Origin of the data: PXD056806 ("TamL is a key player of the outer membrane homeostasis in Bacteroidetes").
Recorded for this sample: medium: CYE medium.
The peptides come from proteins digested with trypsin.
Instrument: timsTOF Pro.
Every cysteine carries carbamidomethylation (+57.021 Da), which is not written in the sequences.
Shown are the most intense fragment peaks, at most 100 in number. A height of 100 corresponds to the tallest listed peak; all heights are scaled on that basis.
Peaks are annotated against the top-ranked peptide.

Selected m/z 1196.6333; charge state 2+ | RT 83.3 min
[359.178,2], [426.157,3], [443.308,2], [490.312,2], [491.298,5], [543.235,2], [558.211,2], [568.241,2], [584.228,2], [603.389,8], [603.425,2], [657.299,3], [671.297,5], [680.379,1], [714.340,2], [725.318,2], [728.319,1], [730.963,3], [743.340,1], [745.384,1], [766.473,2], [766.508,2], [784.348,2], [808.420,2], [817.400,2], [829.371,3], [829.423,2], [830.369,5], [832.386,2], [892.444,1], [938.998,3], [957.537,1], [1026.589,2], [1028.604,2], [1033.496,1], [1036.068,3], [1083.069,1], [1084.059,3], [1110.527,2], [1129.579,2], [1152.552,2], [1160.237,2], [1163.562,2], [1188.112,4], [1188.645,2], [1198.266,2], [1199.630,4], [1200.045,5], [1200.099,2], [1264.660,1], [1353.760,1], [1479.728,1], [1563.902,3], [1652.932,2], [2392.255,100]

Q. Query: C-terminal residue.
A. Residue: lysine (K).

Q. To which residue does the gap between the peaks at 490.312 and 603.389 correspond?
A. Observed difference: 113.077. Matching residue: leucine or isoleucine (L/I). Residue mass: 113.084.

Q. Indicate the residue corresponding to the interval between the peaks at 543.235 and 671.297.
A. For a gap of 128.062, the match is glutamine (Q), with residue mass 128.059.

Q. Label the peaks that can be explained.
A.
490.312  y4
603.389  y5
1026.589  y8
1353.760  y11
1563.902  y13
1083.069  y19^2
543.235  b5
671.297  b6
829.371  b8
1110.527  b11
1479.728  b14
725.318  b7-NH3
1188.112  prec-NH3^2
2392.255  prec

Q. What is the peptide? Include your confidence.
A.
  NIDEAQASPLAQQLFYLPFVK, 99%

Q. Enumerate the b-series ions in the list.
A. b5, b6, b8, b11 and b14.

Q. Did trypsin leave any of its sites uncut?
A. Zero.

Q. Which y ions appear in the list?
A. y4, y5, y8, y11, y13 and y19.